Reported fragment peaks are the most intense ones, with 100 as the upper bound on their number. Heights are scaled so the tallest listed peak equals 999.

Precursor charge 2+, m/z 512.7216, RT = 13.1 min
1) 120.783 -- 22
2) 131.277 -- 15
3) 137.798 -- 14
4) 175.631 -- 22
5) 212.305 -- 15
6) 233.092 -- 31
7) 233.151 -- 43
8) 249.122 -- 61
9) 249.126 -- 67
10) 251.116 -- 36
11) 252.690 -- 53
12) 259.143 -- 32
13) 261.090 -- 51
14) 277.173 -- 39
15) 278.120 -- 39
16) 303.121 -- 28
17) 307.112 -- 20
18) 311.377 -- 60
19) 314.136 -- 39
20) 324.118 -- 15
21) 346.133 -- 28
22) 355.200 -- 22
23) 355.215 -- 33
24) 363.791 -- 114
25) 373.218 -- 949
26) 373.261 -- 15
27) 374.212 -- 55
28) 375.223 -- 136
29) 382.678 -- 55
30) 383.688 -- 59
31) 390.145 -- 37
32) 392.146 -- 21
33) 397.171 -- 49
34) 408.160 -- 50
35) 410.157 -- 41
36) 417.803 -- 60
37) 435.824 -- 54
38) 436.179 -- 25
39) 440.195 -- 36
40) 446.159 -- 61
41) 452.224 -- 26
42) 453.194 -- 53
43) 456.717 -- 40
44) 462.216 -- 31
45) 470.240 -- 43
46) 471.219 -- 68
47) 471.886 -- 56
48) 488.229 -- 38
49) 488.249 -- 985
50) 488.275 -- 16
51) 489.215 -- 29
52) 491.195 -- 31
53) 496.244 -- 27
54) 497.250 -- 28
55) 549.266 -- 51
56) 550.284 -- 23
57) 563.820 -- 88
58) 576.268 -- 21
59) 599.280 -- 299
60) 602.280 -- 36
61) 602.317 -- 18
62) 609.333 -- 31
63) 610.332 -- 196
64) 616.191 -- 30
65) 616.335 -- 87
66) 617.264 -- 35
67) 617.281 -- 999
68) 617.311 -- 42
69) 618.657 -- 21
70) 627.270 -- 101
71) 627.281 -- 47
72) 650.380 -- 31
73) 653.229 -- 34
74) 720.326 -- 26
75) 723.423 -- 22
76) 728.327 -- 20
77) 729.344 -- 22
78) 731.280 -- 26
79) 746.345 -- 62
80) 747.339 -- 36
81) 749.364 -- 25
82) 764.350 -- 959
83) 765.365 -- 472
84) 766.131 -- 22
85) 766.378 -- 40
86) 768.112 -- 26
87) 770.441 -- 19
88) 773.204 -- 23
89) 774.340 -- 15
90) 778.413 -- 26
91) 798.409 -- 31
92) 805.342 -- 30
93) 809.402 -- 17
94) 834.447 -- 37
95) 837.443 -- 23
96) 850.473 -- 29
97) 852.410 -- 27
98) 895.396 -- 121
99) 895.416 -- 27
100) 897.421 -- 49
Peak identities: 233.092 a2, 259.143 y2-NH3, 261.090 b2, 314.136 int. DPT, 355.215 y3-H2O, 373.218 y3, 382.678 y6++, 390.145 b3-H2O, 392.146 int. FED, 408.160 b3, 470.240 y4-H2O, 471.219 y4-NH3, 488.249 y4, 599.280 y5-H2O, 617.281 y5, 731.280 b6-H2O, 746.345 y6-H2O, 747.339 y6-NH3, 764.350 y6, 895.396 y7
Likeliest peptide: EMFEDPTR
Confidence: confident
Mods: none
Precursor error: -4.4 ppm
Cleavages seen: 5 of 7
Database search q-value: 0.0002
Residues the ladder does not order: P6-R8

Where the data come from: Organism: Caulobacter vibrioides. The sample: material: whole cells (total protein fraction). The sample was digested using trypsin. Instrument: timsTOF Pro.